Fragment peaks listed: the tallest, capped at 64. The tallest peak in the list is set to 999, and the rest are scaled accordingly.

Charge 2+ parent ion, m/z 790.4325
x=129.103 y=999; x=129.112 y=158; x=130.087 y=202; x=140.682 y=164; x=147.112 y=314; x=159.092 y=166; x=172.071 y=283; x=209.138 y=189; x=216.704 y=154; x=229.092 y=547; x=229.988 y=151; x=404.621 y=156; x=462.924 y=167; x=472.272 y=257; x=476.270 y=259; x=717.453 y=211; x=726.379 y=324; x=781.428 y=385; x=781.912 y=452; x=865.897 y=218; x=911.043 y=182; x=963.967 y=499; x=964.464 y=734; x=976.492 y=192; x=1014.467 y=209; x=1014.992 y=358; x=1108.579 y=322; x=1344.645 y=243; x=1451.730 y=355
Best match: KTEIDFELKETVK, 99%
Molecular formula: C71H118N16O24 | Theoretical neutral mass: 1578.8505 Da | Mass error: -0.0 ppm | Cleavages seen: 6 of 12 | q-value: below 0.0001 | Taxon: Bacillus atrophaeus | Observed mass: 1578.850 Da
Peak labels: y1 (147.112), y4 (476.270), y6 (717.453), y9 (1108.579), y12 (1451.730), y12++ (726.379), b4 (472.272), b8 (976.492), y1-H2O (129.103), y1-NH3 (130.087), p-H2O++ (781.428), p-NH3++ (781.912)

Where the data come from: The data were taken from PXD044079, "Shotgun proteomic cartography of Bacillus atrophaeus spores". Organism: Bacillus atrophaeus ATCC 9372. Digestion of the proteins employed trypsin. Acquisition instrument: Q Exactive HF.